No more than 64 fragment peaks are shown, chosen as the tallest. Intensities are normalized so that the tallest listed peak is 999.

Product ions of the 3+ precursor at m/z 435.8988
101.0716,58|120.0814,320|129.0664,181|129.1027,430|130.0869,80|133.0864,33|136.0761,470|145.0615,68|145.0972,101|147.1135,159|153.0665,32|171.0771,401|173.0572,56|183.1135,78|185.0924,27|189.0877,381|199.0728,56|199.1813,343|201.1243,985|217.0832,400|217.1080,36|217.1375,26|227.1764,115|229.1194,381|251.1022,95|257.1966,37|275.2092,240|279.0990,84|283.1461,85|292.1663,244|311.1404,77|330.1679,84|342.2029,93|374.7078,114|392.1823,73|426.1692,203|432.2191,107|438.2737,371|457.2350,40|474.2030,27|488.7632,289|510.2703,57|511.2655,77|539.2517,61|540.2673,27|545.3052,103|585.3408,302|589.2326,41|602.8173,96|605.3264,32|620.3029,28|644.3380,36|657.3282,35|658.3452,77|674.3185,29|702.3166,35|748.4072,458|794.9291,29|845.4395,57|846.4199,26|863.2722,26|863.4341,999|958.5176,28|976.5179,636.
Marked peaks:
- y1, 147.1135
- y2, 275.2092
- y3, 438.2737
- y4, 585.3408
- y5, 748.4072
- y5++, 374.7078
- y6, 863.4341
- y6++, 432.2191
- y7, 976.5179
- y7++, 488.7632
- y8++, 545.3052
- y9++, 602.8173
- b2, 217.0832
- b3, 330.1679
- y1-H2O, 129.1027
- y1-NH3, 130.0869
- y2-H2O, 257.1966
- b2-H2O, 199.0728
- b5-H2O, 540.2673
- a2, 189.0877
- IL-CO internal, 199.1813
- DI-CO internal, 201.1243
- IL internal, 227.1764
- DI internal, 229.1194
- DY-CO internal, 251.1022
- DY internal, 279.0990
- YF-CO internal, 283.1461
- YK internal, 292.1663
- YF internal, 311.1404
- DIL internal, 342.2029
- LDY internal, 392.1823
- DYF internal, 426.1692
- DILD internal, 457.2350
- YFY internal, 474.2030
- LDYF internal, 539.2517
- DYFY internal, 589.2326
- imm F, 120.0814
- imm Y, 136.0761
Best candidate: TDILDYFYKK - near certain
Modifications: none; Molecular formula: C63H92N12O18; Precursor error: +7.1 ppm; Source protein: DNA-directed RNA polymerase subunit beta (rpoB, Q727C7); Taxon: Nitratidesulfovibrio vulgaris; Order not shown by the fragments: none

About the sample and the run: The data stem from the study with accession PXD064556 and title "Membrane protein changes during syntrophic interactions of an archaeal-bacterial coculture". The study's record names Nitratidesulfovibrio vulgaris str. Hildenborough and Methanococcus maripaludis S2. Sample conditions: material: whole cells; medium: CCMA medium, anaerobic, 37 °C; time: stationary phase. Proteins were proteolysed with trypsin. Peptides were fragmented with HCD and the spectra were recorded on Orbitrap Exploris 480.